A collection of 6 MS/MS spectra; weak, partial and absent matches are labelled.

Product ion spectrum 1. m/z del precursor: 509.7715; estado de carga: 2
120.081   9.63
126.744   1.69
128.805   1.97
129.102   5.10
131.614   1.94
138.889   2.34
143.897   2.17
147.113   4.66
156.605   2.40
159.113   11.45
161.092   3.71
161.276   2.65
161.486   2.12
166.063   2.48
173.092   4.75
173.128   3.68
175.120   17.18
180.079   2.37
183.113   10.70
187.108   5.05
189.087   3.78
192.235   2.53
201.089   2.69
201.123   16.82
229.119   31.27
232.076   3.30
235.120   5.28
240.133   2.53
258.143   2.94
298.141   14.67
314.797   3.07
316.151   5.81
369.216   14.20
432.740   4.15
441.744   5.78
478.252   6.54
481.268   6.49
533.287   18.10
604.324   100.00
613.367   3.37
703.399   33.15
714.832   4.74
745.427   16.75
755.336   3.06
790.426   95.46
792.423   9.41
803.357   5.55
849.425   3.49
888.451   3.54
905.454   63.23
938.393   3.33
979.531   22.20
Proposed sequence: LDSVAC[Carbamidomethyl]VVR
Conf.: probable
Alternatives: none
PTMs: carbamidomethylation on C6 | Precursor mass error: +0.7 ppm | Explained intensity: 68%
Assigned peaks: y5 at 604.324 | y7 at 790.426 | y8 at 905.454 | y6 at 703.399 | b2 at 229.119 | y4 at 533.287 | y1 at 175.120 | a2 at 201.123 | b3-H2O at 298.141 | int(SV-CO) at 159.113 | b3 at 316.151 | int(SV) at 187.108 | int(AC[Carbamidomethyl]) at 232.076 | int(SVA) at 258.143 | int(SVA-H2O) at 240.133

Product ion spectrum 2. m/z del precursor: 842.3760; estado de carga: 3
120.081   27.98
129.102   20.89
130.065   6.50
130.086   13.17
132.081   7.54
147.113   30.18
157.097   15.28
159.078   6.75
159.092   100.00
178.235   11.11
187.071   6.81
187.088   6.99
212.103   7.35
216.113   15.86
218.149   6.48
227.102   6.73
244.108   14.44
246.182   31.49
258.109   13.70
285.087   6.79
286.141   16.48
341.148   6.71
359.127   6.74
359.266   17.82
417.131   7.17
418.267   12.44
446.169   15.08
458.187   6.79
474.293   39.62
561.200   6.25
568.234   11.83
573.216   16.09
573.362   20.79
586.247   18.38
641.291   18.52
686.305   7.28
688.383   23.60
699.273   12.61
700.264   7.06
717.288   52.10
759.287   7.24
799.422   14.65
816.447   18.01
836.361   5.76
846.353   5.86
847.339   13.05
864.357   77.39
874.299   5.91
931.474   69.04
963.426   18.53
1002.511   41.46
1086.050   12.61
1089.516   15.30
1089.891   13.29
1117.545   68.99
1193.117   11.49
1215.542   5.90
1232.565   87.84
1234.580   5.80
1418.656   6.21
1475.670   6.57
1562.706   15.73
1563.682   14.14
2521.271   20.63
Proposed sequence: NPETSGMFVSGWDDADQDVDIVK
Conf.: secure
Alternatives: none
PTMs: none | Precursor mass error: -0.1 ppm | Explained intensity: 78%
Assigned peaks: Imm-W at 159.092 | y11 at 1232.565 | b8 at 864.357 | y8 at 931.474 | y10 at 1117.545 | b7 at 717.288 | y9 at 1002.511 | y4 at 474.293 | y2 at 246.182 | y1 at 147.113 | Imm-F at 120.081 | y6 at 688.383 | y1-H2O at 129.102 | y5 at 573.362 | b9 at 963.426 | b6 at 586.247 | y7 at 816.447 | y3 at 359.266 | int(GW-CO) at 216.113 | y14 at 1562.706 | int(SGWD) at 446.169 | y7-NH3 at 799.422 | int(GW) at 244.108 | y1-NH3 at 130.086 | b8-NH3 at 847.339 | b7-H2O at 699.273 | b6-H2O at 568.234 | b2 at 212.103 | b7-NH3 at 700.264 | int(DA) at 187.071 | int(DQDV) at 458.187 | int(DA-CO) at 159.078 | int(PE) at 227.102 | b3 at 341.148 | y13 at 1475.670 | y12 at 1418.656 | y11-NH3 at 1215.542 | b8-H2O at 846.353 | a8 at 836.361

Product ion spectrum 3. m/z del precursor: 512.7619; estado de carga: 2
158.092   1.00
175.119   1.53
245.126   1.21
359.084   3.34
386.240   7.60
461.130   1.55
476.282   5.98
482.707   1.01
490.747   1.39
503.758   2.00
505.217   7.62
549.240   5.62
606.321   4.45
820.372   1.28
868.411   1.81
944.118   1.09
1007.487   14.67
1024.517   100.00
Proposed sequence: RYNDLTSR
Conf.: favoured
Alternatives: none
Assigned peaks: p at 1024.517 | y4 at 476.282 | b4 at 549.240 | p-H2O++ at 503.758 | y7 at 868.411 | y1 at 175.119 | y2-NH3 at 245.126 | y1-NH3 at 158.092

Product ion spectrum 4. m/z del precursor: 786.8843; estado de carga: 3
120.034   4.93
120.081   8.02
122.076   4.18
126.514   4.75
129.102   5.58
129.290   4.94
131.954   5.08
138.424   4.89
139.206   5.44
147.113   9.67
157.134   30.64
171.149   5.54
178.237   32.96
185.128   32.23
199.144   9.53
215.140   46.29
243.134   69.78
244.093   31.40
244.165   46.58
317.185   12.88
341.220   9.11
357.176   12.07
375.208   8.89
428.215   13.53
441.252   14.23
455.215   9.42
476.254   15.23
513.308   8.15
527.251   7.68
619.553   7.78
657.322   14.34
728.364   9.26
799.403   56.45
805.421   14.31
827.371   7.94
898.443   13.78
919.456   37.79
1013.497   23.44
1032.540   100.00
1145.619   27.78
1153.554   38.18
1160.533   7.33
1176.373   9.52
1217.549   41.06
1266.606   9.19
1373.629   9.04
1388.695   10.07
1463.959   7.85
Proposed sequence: no peptide assigned

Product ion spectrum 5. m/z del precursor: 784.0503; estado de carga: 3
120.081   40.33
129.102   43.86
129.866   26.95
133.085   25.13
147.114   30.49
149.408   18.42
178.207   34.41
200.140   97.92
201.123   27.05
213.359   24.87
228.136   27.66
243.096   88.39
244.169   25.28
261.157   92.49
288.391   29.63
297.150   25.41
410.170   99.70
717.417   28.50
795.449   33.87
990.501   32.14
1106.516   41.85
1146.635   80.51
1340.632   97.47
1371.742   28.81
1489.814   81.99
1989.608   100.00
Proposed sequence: [Acetyl]-AEENEM[Oxidation]VTEISDKVTEQVIK
Conf.: probable
Alternatives: none
PTMs: acetylation on the N-terminus and oxidation on M6 | Precursor mass error: +1.4 ppm | Explained intensity: 32%
Assigned peaks: b2 at 243.096 | y13 at 1489.814 | y10 at 1146.635 | y1-H2O at 129.102 | y1 at 147.114 | y12-NH3 at 1371.742 | y6 at 717.417 | y4++ at 244.169

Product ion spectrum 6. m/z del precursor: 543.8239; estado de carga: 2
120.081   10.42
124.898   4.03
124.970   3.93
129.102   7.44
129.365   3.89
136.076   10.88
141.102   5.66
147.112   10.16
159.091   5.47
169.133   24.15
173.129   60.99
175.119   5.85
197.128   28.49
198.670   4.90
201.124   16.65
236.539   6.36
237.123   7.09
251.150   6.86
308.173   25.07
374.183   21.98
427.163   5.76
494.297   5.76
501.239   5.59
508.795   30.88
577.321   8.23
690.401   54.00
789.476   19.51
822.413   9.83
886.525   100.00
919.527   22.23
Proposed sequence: SLPVLTTLDK
Conf.: probable
Alternatives: none
PTMs: none | Precursor mass error: +0.0 ppm | Explained intensity: 62%
Assigned peaks: y8 at 886.525 | a2 at 173.129 | y6 at 690.401 | int(PV) at 197.128 | int(PV-CO) at 169.133 | y7 at 789.476 | b2 at 201.124 | y1 at 147.112 | y5 at 577.321 | y1-H2O at 129.102

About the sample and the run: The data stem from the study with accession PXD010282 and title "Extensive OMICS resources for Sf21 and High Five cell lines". Species listed for the study: Spodoptera frugiperda and Trichoplusia ni. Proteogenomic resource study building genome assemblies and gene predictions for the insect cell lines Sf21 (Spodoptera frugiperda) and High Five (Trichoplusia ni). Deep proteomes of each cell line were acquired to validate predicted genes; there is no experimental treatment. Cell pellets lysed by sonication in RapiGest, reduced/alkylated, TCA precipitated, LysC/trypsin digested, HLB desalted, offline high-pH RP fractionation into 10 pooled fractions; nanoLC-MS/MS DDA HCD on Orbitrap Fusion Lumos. Protease for the digest: trypsin. Multiply charged fragments may be listed at their singly charged m/z, since the data were charge-deconvoluted.